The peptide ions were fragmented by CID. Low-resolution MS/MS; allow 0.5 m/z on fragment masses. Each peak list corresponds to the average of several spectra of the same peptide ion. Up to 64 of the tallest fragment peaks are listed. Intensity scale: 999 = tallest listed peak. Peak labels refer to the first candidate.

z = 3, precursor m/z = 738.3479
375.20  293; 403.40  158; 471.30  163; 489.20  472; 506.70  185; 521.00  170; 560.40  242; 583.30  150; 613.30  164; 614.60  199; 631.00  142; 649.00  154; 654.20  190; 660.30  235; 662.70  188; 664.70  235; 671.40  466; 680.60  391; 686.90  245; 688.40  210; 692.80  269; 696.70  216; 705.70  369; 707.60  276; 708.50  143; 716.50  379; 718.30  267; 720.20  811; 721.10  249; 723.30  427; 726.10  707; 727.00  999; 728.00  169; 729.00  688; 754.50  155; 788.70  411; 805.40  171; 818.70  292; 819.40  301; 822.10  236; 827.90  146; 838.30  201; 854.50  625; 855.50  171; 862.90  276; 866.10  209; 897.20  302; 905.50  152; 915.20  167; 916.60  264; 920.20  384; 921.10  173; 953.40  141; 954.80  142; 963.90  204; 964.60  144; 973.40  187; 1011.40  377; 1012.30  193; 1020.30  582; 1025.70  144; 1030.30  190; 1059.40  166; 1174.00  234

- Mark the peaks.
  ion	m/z
y3+	375.20
y4+	489.20
y5+	560.40
y6+	707.60
y7+	854.50
y8+	953.40
y11++	613.30
b10+	1059.40
b12++	631.00
b13++	680.60
b16++	862.90
b17++	920.20
b18++	963.90
b19++	1020.30
y4-H2O+	471.30
y6+ isotope	708.50
y7+ isotope	855.50

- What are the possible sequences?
  SITHFDATDANSVM[Oxidation]FANSLR (firm, 99%)

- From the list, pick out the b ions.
  b10, b12, b13, b16, b17, b18 and b19.

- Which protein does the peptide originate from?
  NuA4 acetyltransferase complex subunit Tra2 (tra2, Q10064), residues 2001 to 2020.

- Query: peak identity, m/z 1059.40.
  The annotation at m/z 1059.40 is b10+, which stands for the first 10 residues (SITHFDATDA), charge 1+.

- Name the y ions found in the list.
  y3, y4, y5, y6, y7, y8 and y11.